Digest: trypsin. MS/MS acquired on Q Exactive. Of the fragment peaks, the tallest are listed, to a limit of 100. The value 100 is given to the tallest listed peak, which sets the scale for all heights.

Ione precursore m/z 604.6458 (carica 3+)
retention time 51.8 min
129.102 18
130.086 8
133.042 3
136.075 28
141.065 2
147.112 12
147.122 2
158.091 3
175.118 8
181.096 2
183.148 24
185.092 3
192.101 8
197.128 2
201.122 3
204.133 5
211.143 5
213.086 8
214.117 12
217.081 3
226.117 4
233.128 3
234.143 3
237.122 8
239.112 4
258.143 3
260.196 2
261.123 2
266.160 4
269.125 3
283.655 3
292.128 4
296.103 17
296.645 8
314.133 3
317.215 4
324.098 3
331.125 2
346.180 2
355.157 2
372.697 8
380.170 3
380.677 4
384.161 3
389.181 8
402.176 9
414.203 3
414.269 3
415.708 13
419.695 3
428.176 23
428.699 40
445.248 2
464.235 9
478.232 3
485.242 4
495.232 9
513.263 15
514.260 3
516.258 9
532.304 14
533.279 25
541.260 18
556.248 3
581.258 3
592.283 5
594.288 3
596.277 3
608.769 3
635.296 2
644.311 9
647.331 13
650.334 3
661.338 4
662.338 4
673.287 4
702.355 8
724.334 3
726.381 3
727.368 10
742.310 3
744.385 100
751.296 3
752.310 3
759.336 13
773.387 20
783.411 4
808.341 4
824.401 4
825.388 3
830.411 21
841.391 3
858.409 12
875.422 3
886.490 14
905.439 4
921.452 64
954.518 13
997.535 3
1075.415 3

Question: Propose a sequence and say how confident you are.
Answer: YTHKNDVPIPDTNIGK [99%]

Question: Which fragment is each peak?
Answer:
  129.102 y1-H2O
  130.086 y1-NH3
  136.075 imm. Y
  147.112 y1
  204.133 y2
  237.122 a2
  258.143 y5-NH3++
  314.133 int PDT
  317.215 y3
  331.125 int DTN
  372.697 y7++
  380.170 b6++
  384.161 b3-H2O
  402.176 b3
  428.176 int PDTN
  478.232 b8++
  532.304 y5
  541.260 int PDTNI
  644.311 b5
  647.331 y6
  726.381 y7-H2O
  742.310 b6-NH3
  744.385 y7
  759.336 b6
  824.401 b15-H2O++
  830.411 a7
  858.409 b7
  954.518 y9